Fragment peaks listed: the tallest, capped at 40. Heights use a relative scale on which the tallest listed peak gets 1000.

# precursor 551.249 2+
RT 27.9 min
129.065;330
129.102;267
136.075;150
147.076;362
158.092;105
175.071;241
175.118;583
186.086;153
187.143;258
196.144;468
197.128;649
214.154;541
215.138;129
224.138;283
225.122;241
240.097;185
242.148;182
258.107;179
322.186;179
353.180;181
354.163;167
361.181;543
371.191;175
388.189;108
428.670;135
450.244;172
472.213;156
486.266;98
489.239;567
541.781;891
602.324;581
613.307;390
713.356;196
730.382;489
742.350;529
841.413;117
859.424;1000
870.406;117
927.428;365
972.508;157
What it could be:
1) SSGQEYQFR (99%)
Taxon: Mus musculus
Precursor neutral mass: 1100.483 Da
Termini: one end was not made by the enzyme
What each peak is: 136.075 = imm Y, 147.076 = a2+, 158.092 = y1-NH3+, 175.071 = b2+, 175.118 = y1+, 322.186 = y2+, 450.244 = y3+, 613.307 = y4+, 742.350 = y5+, 870.406 = y6+, 927.428 = y7+

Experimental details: Origin (species): Mus musculus. The study examines how pancreatic cancer-induced cachexia changes the active kinome of skeletal muscle. Mice received orthotopic pancreatic cancer cells or a sham surgery. Quadriceps muscle was collected when tumour-bearing mice showed cachexia and was profiled by kinase inhibitor bead enrichment and LC-MS/MS. Experimental condition: strain: C57BL/6J; material: quadriceps muscle; extract: multiplexed kinase inhibitor bead enrichment. Enzyme: trypsin. Mass spectrometer: Q Exactive HF. Fragmentation method: HCD.